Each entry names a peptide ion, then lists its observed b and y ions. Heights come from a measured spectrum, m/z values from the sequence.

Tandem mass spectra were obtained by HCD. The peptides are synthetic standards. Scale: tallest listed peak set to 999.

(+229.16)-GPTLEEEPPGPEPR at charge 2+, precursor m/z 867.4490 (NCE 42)
<pre>
{175.119, 290} y1
{272.172, 999} y2
{287.192, 320} b1
{384.244, 30} b2
{485.292, 180} b3
{498.267, 60} y4
{555.289, 60} y5
{598.376, 140} b4
{652.341, 60} y6
{727.419, 180} b5
{749.394, 490} y7
{856.461, 140} b6
{878.437, 20} y8
{985.504, 90} b7
{1007.479, 20} y9
{1082.557, 10} b8
{1136.522, 10} y10
</pre>

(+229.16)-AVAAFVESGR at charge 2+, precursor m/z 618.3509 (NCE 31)
<pre>
{175.119, 290} y1
{232.140, 60} y2
{301.207, 659} b1
{319.172, 999} y3
{400.276, 460} b2
{448.215, 50} y4
{471.313, 260} b3
{542.350, 330} b4
{547.283, 60} y5
{689.418, 380} b5
{694.352, 90} y6
{765.389, 120} y7
{788.487, 200} b6
{836.426, 230} y8
{917.529, 260} b7
{935.495, 210} y9
{1004.561, 40} b8
{1061.583, 40} b9
</pre>

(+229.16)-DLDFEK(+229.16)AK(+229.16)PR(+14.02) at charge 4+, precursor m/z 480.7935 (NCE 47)
<pre>
{189.135, 430} y1
{286.187, 310} y2
{322.226, 20} y3 2+
{345.197, 809} b1
{357.745, 60} y4 2+
{357.918, 40} y5 3+
{400.932, 10} y6 3+
{449.955, 100} y7 3+
{458.281, 260} b2
{525.992, 30} y9 3+
{573.308, 999} b3
{603.842, 80} b6 2+
{639.361, 40} b7 2+
{643.445, 20} y3
{674.429, 30} y7 2+
{714.482, 50} y4
{720.377, 140} b4
{731.943, 30} y8 2+
{849.419, 130} b5
</pre>

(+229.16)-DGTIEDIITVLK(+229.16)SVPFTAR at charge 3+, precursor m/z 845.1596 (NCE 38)
<pre>
{175.119, 430} y1
{246.156, 30} y2
{345.197, 290} b1
{347.204, 40} y3
{402.219, 80} b2
{503.266, 210} b3
{567.845, 70} y8 2+
{591.325, 559} y5
{616.350, 240} b4
{624.387, 180} y9 2+
{673.922, 110} y10 2+
{690.393, 100} y6
{724.445, 210} y11 2+
{745.393, 150} b5
{777.425, 290} y7
{780.987, 100} y12 2+
{837.529, 300} y13 2+
{860.420, 999} b6
{879.027, 190} b12 2+
{895.043, 90} y14 2+
{922.543, 220} b13 2+
{959.564, 100} y15 2+
{972.077, 190} b14 2+
{973.504, 300} b7
{1016.106, 70} y16 2+
{1086.588, 110} b8
{1095.141, 60} y18 2+
{1134.683, 130} y8
{1180.180, 110} b18 2+
{1247.767, 140} y9
{1346.836, 40} y10
{1447.883, 110} y11
</pre>